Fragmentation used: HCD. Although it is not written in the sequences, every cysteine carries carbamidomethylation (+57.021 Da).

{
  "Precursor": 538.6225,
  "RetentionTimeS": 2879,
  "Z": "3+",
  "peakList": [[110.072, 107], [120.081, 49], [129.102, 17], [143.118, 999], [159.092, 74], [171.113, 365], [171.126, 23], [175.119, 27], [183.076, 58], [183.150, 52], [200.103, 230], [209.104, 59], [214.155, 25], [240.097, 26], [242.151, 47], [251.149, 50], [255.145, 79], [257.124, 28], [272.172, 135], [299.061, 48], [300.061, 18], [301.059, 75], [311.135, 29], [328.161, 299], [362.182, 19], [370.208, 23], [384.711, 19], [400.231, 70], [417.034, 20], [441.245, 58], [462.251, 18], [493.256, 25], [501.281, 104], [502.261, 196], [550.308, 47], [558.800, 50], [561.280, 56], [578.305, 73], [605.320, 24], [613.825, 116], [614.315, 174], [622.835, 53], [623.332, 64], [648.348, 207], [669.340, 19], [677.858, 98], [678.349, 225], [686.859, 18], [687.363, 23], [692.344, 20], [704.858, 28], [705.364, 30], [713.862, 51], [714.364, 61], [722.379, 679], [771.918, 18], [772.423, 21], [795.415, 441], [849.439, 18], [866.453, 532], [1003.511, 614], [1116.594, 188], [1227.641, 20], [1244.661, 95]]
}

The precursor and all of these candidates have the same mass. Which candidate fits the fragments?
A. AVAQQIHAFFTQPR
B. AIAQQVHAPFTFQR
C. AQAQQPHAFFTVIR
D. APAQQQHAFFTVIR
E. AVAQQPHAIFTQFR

A (AVAQQIHAFFTQPR).

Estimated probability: 99%
Fragment matches: 175.119 = y1, 272.172 = y2, 400.231 = y3, 501.281 = y4, 648.348 = y5, 795.415 = y6, 866.453 = y7, 1003.511 = y8, 502.261 = y8²⁺, 1116.594 = y9, 558.800 = y9²⁺, 1244.661 = y10, 622.835 = y10²⁺, 686.859 = y11²⁺, 722.379 = y12²⁺, 771.918 = y13²⁺, 171.113 = b2, 242.151 = b3, 370.208 = b4, 255.145 = y2-NH3, 493.256 = y8-H2O²⁺, 1227.641 = y10-NH3, 613.825 = y10-H2O²⁺, 614.315 = y10-NH3²⁺, 677.858 = y11-H2O²⁺, 678.349 = y11-NH3²⁺, 713.862 = y12-NH3²⁺, 143.118 = a2, 214.155 = a3, 200.103 = internal-AQ, 209.104 = internal-HA, 251.149 = internal-IH, 257.124 = internal-QQ, 328.161 = internal-AQQ, 441.245 = internal-AQQI, 110.072 = H immonium, 120.081 = F immonium, 623.332 = y10²⁺+i, 687.363 = y11²⁺+i, 714.364 = y12-NH3²⁺+i, 772.423 = y13²⁺+i